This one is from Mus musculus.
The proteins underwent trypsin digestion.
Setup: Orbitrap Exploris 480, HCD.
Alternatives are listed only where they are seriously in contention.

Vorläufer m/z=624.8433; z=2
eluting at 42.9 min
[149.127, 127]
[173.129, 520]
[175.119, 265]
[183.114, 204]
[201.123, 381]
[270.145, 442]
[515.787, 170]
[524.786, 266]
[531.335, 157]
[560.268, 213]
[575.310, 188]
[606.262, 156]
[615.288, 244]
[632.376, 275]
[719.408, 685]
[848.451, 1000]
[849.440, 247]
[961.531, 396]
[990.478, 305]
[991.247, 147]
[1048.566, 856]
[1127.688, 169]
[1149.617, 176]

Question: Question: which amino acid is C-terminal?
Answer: R, arginine.

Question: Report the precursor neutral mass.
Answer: From (m/z − 1.00728) × 2 we get 1247.672 Da.

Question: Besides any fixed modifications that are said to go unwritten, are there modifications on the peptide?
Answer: No modification to report.

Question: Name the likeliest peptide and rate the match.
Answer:
* VTSLESTVEKR [secure]

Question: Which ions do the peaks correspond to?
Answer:
| m/z | ion |
|---|---|
| 175.119 | y1 |
| 531.335 | y4 |
| 632.376 | y5 |
| 719.408 | y6 |
| 848.451 | y7 |
| 961.531 | y8 |
| 1048.566 | y9 |
| 524.786 | y9^2 |
| 1149.617 | y10 |
| 575.310 | y10^2 |
| 201.123 | b2 |
| 515.787 | y9-H2O^2 |
| 183.114 | b2-H2O |
| 270.145 | b3-H2O |
| 173.129 | a2 |

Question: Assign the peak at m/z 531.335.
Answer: The peak at m/z 531.335 is y4: the last 4 residues (VEKR), charge 1+.

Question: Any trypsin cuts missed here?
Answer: The number of missed sites is 1: after K10.

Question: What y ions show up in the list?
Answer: y1, y4, y5, y6, y7, y8, y9 and y10.

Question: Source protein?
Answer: C-type lectin domain family 10 member A (Clec10a, P49300), residues 121 to 131.